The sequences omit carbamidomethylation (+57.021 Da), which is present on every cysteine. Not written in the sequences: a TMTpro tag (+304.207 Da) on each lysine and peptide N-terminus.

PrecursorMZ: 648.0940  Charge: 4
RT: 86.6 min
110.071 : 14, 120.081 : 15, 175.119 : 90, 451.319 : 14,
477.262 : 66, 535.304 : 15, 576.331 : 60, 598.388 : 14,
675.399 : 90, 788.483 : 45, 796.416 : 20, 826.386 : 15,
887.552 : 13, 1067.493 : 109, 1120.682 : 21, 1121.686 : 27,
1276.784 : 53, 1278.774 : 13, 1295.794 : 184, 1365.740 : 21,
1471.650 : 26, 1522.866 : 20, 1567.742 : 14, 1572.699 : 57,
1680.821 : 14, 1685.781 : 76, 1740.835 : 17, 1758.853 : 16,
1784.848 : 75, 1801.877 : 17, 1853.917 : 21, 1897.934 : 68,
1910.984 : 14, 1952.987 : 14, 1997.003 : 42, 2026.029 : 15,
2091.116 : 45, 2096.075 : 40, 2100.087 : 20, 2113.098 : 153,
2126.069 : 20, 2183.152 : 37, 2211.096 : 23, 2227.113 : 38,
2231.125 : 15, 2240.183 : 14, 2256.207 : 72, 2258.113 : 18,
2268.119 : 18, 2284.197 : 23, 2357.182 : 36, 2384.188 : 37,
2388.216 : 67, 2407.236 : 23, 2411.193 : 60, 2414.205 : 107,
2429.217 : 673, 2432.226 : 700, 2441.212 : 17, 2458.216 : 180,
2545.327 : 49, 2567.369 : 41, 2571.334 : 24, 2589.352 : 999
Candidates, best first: no confident match
Observed mass: 2588.347 Da

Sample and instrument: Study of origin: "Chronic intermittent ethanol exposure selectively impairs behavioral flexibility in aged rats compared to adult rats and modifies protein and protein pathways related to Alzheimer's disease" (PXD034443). Sample origin: Rattus norvegicus. Hippocampus homogenized in 8 M urea/HEPES by sonication, reduced with TCEP, alkylated with iodoacetamide, trypsin digested; TMTpro labelled, fractionated, phosphopeptides enriched for phospho runs; analysed on Q Exactive HF. Experimental condition: material: hippocampus; time: aged (70 weeks old at start); tmt mix: ethanol gavage and water gavage rats; fraction: 22. Cleaved with trypsin. Instrument = Q Exactive HF.